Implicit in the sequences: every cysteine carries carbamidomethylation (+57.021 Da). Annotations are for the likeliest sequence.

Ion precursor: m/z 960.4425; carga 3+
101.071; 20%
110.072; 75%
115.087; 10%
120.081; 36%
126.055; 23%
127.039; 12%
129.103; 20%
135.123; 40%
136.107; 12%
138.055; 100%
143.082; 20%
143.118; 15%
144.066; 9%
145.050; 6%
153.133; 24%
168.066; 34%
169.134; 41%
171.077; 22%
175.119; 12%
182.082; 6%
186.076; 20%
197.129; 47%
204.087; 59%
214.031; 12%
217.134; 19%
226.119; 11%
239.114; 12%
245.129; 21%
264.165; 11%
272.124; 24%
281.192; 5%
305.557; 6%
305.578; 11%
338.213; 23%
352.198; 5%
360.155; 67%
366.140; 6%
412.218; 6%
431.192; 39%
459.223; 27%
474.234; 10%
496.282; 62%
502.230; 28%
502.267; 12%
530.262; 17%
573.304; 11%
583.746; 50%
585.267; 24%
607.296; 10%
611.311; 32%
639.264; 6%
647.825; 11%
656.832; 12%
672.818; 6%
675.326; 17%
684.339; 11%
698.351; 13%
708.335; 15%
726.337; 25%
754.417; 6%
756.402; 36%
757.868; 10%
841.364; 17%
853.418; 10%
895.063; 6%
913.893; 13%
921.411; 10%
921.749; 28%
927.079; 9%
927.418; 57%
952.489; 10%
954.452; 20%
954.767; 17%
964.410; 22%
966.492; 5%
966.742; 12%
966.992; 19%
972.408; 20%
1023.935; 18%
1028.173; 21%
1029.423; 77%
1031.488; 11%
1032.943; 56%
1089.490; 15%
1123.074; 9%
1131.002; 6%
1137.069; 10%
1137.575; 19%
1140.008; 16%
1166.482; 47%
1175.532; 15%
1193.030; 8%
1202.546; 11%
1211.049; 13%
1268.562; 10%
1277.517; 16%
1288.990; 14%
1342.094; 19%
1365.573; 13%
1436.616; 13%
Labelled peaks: y1 +K[+6.0201] at 153.13, y2 +Q at 281.19, y3 +G at 338.21, y5 +GT at 496.28, y6 +D at 611.31, y7 +D at 726.34, y8 +D at 841.36, y9 +M at 972.41, y10 +G at 1029.42, y11 +H at 1166.48, y11(2+) at 583.75, y13 +AQ at 1365.57, y14 +A at 1436.62, y18(2+) at 913.89, y19(2+) +T at 964.41, y20(2+) +H at 1032.94, y21(2+) +L at 1089.49, y22(2+) +T at 1140.01, y23(2+) +A at 1175.53, y24(2+) +A at 1211.05, y25(2+) +D at 1268.56, y26(2+) +F at 1342.09, y26(3+) at 895.06, y27(3+) +P at 927.42, b2 +VP at 197.13, b4 +FD at 459.22, b5 +A at 530.26, b9 at 952.49, b13(2+) at 656.83, b15(2+) +MA at 757.87, b19(2+) at 954.45, y1-H2O at 135.12, y1-NH3 at 136.11, y2-NH3 at 264.17, y12-NH3 at 1277.52, y12-NH3(2+) at 639.26, y20-H2O(2+) at 1023.94, y22-H2O(2+) at 1131.00, y24-NH3(2+) at 1202.55, b7-H2O at 684.34, b13-H2O(2+) at 647.83, a2 at 169.13, a5 at 502.27, precursor-NH3(3+) at 954.77, int(AA-CO) at 115.09, int(AA) at 143.08, int(PF-CO) at 217.13, int(HT) at 239.11, int(PF) at 245.13, int(TLH) at 352.20, int(PFD) at 360.16, int(PFDA) at 431.19, int(PFDAA) at 502.23, imm(Q) at 101.07, imm(H) at 110.07, imm(F) at 120.08
Sequence: VPFDAATLHTSTAMAAQHGMDDDGTGQK[+6.0201]
Confidence: 99%
Elemental formula: C113[13C]6H185N35O44S2 | Monoisotopic mass: 2878.2957 Da | Error: +3.4 ppm | Intensity explained: 64% | From protein: Gelsolin (Gsn, P13020) | Position in protein: 418-445 | Taxon: Mus musculus | Neutral mass: 2878.306 Da | Order not fixed by the main ion series: S11-A13, A16-Q17, G24-T25

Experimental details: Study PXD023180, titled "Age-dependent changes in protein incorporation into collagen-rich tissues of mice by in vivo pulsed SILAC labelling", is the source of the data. Source organism: Mus musculus. Conditions of this sample: treatment: pulsed SILAC heavy lysine diet. Protein cleavage by trypsin. Fragmentation method: HCD.